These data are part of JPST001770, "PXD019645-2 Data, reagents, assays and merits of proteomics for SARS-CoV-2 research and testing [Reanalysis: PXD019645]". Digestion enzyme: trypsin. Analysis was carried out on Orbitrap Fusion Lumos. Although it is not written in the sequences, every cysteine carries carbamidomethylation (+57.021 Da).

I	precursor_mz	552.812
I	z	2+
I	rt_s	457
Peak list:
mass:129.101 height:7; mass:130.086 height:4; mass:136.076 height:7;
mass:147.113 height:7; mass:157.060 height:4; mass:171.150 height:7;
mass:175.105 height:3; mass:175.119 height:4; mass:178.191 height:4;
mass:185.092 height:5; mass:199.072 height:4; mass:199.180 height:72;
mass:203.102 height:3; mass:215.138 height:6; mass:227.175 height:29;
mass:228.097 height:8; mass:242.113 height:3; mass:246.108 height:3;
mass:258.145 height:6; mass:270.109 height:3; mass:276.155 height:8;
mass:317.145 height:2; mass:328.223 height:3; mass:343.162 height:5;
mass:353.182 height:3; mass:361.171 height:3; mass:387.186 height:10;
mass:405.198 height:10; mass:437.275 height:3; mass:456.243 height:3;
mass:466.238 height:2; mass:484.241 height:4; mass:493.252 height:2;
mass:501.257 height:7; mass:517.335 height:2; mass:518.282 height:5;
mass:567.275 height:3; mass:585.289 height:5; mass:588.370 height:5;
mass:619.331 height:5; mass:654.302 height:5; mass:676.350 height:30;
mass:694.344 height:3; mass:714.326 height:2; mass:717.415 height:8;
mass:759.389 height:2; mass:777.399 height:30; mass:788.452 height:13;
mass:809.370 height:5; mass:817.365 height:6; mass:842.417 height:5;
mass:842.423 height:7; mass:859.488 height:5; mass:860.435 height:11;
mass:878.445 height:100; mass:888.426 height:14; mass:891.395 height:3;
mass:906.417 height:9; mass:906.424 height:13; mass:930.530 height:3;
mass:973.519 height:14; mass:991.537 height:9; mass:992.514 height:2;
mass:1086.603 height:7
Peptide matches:
1. LLTTGTIEEK (confidence 99%)
Elemental formula: C48H85N11O18
Matched intensity: 66%
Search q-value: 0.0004
Assigned peaks:
147.11,y1
276.16,y2
405.20,y3
518.28,y4
619.33,y5
676.35,y6
777.40,y7
878.45,y8
991.54,y9
227.18,b2
328.22,b3
129.10,y1-H2O
130.09,y1-NH3
258.15,y2-H2O
387.19,y3-H2O
501.26,y4-NH3
759.39,y7-H2O
860.44,y8-H2O
973.52,y9-H2O
199.18,a2
185.09,int TT-H2O
203.10,int TT
215.14,int LT
361.17,int TTGT